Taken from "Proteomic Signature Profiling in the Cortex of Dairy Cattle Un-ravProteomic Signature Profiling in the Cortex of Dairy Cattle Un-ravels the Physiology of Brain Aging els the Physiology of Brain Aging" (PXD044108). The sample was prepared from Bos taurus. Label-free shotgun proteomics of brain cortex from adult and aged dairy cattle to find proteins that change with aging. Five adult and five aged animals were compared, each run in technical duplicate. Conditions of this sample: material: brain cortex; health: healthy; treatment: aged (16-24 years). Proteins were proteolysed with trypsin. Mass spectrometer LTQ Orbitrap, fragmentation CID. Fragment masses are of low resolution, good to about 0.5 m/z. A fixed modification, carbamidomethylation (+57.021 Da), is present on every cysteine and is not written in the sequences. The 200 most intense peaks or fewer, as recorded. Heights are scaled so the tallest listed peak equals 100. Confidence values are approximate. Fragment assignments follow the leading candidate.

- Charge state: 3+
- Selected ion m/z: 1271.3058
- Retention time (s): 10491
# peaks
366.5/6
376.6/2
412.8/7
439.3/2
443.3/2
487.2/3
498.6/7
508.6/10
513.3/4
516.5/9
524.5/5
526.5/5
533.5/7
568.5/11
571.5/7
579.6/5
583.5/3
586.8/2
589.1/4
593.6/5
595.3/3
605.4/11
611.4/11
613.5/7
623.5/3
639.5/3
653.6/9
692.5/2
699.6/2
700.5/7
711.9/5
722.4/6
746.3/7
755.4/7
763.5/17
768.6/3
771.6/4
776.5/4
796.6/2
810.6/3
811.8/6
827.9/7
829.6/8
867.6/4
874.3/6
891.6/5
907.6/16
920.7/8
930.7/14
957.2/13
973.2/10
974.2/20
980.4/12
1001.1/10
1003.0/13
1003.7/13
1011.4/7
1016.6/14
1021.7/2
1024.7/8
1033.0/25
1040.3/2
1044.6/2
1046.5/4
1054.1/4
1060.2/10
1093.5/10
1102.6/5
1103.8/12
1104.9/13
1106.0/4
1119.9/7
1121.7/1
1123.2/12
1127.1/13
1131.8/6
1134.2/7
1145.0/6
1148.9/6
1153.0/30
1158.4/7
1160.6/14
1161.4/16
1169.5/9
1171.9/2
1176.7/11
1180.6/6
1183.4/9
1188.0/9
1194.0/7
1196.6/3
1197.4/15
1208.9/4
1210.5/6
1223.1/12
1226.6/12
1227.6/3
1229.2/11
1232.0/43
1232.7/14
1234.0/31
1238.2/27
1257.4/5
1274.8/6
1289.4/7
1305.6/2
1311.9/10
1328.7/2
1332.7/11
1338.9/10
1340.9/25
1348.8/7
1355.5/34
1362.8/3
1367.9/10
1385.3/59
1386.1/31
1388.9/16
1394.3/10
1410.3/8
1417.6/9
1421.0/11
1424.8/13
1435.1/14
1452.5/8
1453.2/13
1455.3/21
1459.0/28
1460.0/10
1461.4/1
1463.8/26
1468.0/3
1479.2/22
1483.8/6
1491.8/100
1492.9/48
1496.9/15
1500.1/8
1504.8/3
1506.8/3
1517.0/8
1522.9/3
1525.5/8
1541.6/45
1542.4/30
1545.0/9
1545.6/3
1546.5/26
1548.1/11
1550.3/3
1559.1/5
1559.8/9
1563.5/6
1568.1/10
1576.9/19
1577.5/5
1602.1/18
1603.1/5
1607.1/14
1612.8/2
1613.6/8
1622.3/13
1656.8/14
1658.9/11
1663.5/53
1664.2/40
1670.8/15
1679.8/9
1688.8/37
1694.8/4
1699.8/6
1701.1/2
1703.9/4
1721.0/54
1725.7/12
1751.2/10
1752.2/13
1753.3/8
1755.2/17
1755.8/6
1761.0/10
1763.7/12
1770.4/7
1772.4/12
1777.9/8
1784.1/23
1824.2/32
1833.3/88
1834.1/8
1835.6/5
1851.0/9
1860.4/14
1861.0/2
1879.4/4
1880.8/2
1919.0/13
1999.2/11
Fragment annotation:
763.5,y7
891.6,y8
1232.7,y11
1694.8,y15
1435.1,y26++
1463.8,y27++
1541.6,y29++
1612.8,y31++
1663.5,y32++
1721.0,y33++
1770.4,y34++
487.2,b6
1176.7,b25++
1355.5,b28++
1525.5,b31++
1784.1,b36++
1833.3,b37++
1232.0,b26-H2O++
1688.8,b34-H2O++
Candidate: GTGGVDTAAVGGVFDVSN[+0.9840]ADRLGFSEVELVQM[+15.9949]VVDGVK
Assignment confidence: tentative, 60%
Close rivals: GTGGVDTAAVGGVFDVSNADRLGFSEVELVQ[+0.9840]M[+15.9949]VVDGVK [speculative, 20%]; another sequence or form [speculative, 20%]
Neutral mass: 3810.896 Da